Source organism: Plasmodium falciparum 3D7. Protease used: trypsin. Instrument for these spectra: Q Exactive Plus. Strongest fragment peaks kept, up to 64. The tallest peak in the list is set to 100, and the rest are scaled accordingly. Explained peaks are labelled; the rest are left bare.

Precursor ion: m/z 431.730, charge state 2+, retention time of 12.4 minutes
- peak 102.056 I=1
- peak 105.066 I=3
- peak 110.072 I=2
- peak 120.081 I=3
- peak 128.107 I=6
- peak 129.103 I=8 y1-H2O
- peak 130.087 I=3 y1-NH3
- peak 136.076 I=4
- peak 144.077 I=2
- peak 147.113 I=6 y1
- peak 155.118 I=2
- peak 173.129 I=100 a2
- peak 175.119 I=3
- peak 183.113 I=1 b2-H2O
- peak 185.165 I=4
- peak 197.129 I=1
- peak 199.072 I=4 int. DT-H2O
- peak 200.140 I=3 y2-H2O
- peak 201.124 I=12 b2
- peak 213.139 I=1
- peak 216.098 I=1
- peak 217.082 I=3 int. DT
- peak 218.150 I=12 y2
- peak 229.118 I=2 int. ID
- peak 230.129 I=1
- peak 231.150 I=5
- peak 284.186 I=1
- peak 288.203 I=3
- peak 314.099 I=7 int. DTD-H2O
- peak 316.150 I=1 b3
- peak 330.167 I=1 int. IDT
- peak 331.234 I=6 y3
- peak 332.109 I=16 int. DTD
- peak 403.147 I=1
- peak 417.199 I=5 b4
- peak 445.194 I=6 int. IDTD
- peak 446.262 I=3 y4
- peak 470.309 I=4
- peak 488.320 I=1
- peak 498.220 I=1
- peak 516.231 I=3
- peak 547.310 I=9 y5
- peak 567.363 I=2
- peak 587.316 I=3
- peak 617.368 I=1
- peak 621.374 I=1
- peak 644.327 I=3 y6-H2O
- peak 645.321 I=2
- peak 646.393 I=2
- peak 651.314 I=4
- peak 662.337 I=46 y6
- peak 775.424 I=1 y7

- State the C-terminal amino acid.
  Lysine (K)

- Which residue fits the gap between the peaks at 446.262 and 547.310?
  The interval measures 101.048 and matches threonine (T), residue mass 101.048.

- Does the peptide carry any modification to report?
  The answer is no.

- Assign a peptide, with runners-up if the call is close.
  SIDTDIAK
Estimated confidence: 99%

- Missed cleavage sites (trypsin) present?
  There are none.